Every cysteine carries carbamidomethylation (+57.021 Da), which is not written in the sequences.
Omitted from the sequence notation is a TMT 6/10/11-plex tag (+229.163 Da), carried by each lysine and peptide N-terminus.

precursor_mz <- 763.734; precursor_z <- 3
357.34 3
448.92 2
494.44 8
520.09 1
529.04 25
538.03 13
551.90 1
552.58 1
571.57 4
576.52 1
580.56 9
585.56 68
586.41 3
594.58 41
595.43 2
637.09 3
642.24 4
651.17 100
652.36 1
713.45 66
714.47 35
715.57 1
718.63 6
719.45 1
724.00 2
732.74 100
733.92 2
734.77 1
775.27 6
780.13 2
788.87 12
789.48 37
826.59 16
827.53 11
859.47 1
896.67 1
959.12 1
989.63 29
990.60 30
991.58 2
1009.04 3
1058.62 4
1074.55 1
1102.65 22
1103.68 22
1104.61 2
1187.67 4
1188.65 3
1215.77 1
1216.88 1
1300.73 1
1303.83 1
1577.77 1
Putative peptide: HTSSGCQSIIYIPQDVVR
Estimated confidence: almost certain
Not ruled out: none close
Modifications: only the fixed ones
Calculated mass: 2288.1786 Da
Explained intensity: 78%
Bonds covered: 7 of 17
Taxon: Homo sapiens
Order taken from the database: H1-C6, P13-R18
Peak labels:
357.34 3 "y6^2"
448.92 2 "unassigned"
494.44 8 "b7^2"
520.09 1 "unassigned"
529.04 25 "b8-18^2"
538.03 13 "b8^2"
551.90 1 "unassigned"
552.58 1 "unassigned"
571.57 4 "unassigned"
576.52 1 "unassigned"
580.56 9 "unassigned"
585.56 68 "b9-18^2"
586.41 3 "unassigned"
594.58 41 "b9^2"
595.43 2 "unassigned"
637.09 3 "unassigned"
642.24 4 "unassigned"
651.17 100 "b10^2"
652.36 1 "unassigned"
713.45 66 "y6"
714.47 35 "y6 isotope"
715.57 1 "unassigned"
718.63 6 "unassigned"
719.45 1 "unassigned"
724.00 2 "unassigned"
732.74 100 "b11^2"
733.92 2 "unassigned"
734.77 1 "unassigned"
775.27 6 "unassigned"
780.13 2 "unassigned"
788.87 12 "b12^2"
789.48 37 "unassigned"
826.59 16 "y7"
827.53 11 "y7 isotope"
859.47 1 "b6"
896.67 1 "unassigned"
959.12 1 "unassigned"
989.63 29 "y8"
990.60 30 "unassigned"
991.58 2 "unassigned"
1009.04 3 "unassigned"
1058.62 4 "unassigned"
1074.55 1 "b8"
1102.65 22 "y9"
1103.68 22 "unassigned"
1104.61 2 "unassigned"
1187.67 4 "b9"
1188.65 3 "b9 isotope"
1215.77 1 "y10"
1216.88 1 "unassigned"
1300.73 1 "b10"
1303.83 1 "unassigned"
1577.77 1 "unassigned"

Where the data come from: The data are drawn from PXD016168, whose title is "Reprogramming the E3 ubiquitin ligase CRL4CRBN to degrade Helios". Taxon: Homo sapiens. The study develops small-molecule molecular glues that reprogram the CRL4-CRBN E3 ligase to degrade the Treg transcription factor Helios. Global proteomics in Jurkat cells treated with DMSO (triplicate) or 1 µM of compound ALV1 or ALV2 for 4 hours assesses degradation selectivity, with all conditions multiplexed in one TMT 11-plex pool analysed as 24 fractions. Sample details: run type: fraction series; strain: Jurkat; material: cells; health: T-cell acute lymphoblastic leukemia cell line; time: 4 hours; tmt channels: vehicle (DMSO) x3, ALV1 1 µM, ALV2 1 µM; fraction: 15. Protein cleavage by trypsin. The measurements used Orbitrap Fusion Lumos as the mass spectrometer and CID for fragmentation. Fragment tolerance: 0.5 m/z.